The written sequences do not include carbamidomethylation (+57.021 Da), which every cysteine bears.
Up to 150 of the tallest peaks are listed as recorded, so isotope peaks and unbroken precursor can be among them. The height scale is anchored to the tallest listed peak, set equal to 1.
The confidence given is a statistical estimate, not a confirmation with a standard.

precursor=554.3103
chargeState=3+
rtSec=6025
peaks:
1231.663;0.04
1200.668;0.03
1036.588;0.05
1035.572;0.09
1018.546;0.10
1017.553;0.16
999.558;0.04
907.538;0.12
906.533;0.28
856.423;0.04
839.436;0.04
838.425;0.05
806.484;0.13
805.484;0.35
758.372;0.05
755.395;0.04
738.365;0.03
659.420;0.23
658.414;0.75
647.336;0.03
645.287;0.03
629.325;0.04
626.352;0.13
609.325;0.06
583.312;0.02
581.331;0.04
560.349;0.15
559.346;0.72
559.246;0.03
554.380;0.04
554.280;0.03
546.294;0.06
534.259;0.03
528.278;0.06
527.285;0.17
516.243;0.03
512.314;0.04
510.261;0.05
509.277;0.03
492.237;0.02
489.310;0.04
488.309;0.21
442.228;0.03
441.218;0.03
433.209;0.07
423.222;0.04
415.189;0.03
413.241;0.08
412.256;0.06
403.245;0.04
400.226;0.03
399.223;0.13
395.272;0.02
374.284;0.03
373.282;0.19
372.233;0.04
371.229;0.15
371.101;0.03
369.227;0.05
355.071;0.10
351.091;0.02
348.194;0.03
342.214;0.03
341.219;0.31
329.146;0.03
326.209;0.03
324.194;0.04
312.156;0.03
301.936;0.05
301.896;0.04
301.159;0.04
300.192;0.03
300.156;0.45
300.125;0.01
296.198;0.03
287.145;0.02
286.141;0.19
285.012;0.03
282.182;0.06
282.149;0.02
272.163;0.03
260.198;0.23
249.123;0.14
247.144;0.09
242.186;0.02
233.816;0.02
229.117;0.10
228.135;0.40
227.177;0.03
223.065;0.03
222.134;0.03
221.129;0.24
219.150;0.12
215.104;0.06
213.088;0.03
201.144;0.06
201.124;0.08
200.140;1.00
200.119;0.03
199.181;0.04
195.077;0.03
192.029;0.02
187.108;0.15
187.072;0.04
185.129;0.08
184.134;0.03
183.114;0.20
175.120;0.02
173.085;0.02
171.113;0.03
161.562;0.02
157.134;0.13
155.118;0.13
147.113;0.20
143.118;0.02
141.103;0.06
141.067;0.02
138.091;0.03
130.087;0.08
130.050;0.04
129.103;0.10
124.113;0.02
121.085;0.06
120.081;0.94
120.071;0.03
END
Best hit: NLLADVETFVADILK (99%)
Theoretical neutral mass: 1659.9083 Da; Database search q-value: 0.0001; Protein match: Src kinase-associated phosphoprotein 2 (SKAP2, O75563); Residues: 19-33; Organism: Homo sapiens; Precursor neutral mass: 1659.909 Da; Residues the ladder does not order: N1-L2
Assigned peaks: 120.081 = immonium F, 121.085 = immonium F iso1, 129.103 = y1-H2O+, 130.087 = y1-NH3+, 143.118 = VA-CO internal, 147.113 = y1+, 157.134 = LA-CO internal, 171.113 = VA internal, 185.129 = LA internal, 187.072 = AD internal, 187.108 = DV-CO internal, 199.181 = LL-CO internal, 200.140 = a2+, 201.124 = VE-CO internal, 201.144 = a2+ iso1, 215.104 = DV internal, 219.150 = FV-CO internal, 221.129 = TF-CO internal, 222.134 = TF-CO internal iso1, 227.177 = LL internal, 228.135 = b2+, 229.117 = VE internal, 242.186 = y2-H2O+, 247.144 = FV internal, 249.123 = TF internal, 260.198 = y2+, 286.141 = ADV internal, 287.145 = ADV internal iso1, 300.156 = LAD internal, 301.159 = LAD internal iso1, 324.194 = b3-NH3+, 341.219 = b3+, 348.194 = TFV internal, 373.282 = y3+, 374.284 = y3+ iso1, 399.223 = LADV internal, 400.226 = LADV internal iso1, 403.245 = y7++, 412.256 = b4+, 413.241 = LLAD internal, 433.209 = FVAD internal, 488.309 = y4+, 489.310 = y4+ iso1, 509.277 = b5-H2O+, 510.261 = b5-NH3+, 527.285 = b5+, 559.346 = y5+, 560.349 = y5+ iso1, 609.325 = b6-NH3+, 626.352 = b6+, 658.414 = y6+, 659.420 = y6+ iso1, 738.365 = b7-NH3+, 755.395 = b7+, 805.484 = y7+, 806.484 = y7+ iso1, 838.425 = b8-H2O+, 839.436 = b8-H2O+ iso1, 906.533 = y8+, 907.538 = y8+ iso1, 1035.572 = y9+, 1231.663 = y11-H2O+

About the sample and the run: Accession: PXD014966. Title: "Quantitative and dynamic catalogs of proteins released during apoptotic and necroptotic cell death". The sample analysed here came from Homo sapiens. Sample details: time: 3 h; method: label-free. The proteins underwent trypsin digestion. Precursor fragmentation: HCD.